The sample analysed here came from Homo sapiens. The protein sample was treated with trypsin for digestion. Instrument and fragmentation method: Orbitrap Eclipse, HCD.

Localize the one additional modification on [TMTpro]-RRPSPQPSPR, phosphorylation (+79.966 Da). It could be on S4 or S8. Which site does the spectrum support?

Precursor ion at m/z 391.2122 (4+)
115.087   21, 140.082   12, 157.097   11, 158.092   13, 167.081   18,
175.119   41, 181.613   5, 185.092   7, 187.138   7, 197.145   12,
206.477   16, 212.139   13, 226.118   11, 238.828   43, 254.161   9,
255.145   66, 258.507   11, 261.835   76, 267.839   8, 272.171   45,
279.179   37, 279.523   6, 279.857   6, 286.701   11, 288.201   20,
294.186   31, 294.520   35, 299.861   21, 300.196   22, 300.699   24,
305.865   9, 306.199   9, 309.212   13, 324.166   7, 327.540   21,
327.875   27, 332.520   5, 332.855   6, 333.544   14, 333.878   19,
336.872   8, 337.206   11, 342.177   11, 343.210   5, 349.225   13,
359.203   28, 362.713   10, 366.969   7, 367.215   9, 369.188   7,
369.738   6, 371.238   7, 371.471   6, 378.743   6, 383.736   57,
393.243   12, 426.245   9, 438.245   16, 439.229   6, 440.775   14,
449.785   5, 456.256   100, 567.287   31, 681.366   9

The site is S4: [TMTpro]-RRPS[Phospho]PQPSPR. ion(s): y3+ at 359.203, y4+ at 456.256 and y6+ at 681.366 | fits: S4 | does not fit: S8.

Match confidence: confident
Peak annotations:
157.097: PS-CO internal
158.092: y1-NH3+
167.081: PS-H2O internal
175.119: y1+
185.092: PS internal
206.477: b2+++
226.118: PQ internal
238.828: b3+++
254.161: y2-H2O+
255.145: y2-NH3+
272.171: y2+
300.699: b2-NH3++
309.212: b2++
342.177: y3-NH3+
349.225: b3-NH3++
359.203: y3+
438.245: y4-H2O+
439.229: y4-NH3+
440.775: b5-H3PO4++
456.256: y4+
567.287: y5-NH3+
681.366: y6+